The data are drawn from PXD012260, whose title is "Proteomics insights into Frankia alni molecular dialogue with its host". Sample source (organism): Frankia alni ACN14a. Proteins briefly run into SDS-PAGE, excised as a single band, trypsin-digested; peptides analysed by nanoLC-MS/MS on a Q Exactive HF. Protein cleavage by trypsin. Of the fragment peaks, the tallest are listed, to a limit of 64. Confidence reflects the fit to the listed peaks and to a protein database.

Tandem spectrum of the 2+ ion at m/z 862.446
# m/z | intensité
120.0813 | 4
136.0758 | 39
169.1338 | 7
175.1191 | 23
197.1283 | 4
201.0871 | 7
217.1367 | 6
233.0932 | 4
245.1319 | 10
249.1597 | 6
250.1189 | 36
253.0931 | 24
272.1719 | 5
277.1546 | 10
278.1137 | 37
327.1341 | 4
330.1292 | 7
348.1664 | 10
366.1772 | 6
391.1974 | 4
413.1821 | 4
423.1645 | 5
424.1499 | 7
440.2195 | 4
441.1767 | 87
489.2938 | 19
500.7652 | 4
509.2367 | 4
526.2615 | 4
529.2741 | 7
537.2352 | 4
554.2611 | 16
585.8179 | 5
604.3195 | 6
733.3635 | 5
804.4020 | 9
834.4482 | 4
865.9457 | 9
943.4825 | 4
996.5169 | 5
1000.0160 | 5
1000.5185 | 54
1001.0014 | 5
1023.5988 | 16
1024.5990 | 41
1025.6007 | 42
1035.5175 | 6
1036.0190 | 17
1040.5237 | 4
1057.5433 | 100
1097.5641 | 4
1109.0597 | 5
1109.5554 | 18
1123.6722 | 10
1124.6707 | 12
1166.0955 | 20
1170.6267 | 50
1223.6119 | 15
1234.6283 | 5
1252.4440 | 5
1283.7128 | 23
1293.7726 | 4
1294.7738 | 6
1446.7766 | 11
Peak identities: 175.1191 (y1), 489.2938 (y3), 604.3195 (y4), 733.3635 (y5), 804.4020 (y6), 1000.5185 (y8), 500.7652 (y8^2), 1057.5433 (y9), 529.2741 (y9^2), 1170.6267 (y10), 585.8179 (y10^2), 1283.7128 (y11), 1446.7766 (y12), 278.1137 (b2), 441.1767 (b3), 554.2611 (b4), 1040.5237 (y9-NH3), 423.1645 (b3-H2O), 424.1499 (b3-NH3), 537.2352 (b4-NH3), 250.1189 (a2), 413.1821 (a3), 169.1338 (int(PV-CO)), 197.1283 (int(PV)), 201.0871 (int(AE)), 249.1597 (int(YL-CO)), 277.1546 (int(YL)), 327.1341 (int(YY)), 440.2195 (int(YYL)), 136.0758 (immonium Y)
Match: NYYLLGPVAEDWKR (high)
Elemental formula: C81H118N20O22; Calculated monoisotopic mass: 1722.8730 Da; Bond coverage: 10 of 13; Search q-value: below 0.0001; From protein: SnoaL-like domain-containing protein (FRAAL3378, Q0RKD6); Protein's organism: Frankia alni; Measured neutral mass: 1722.877 Da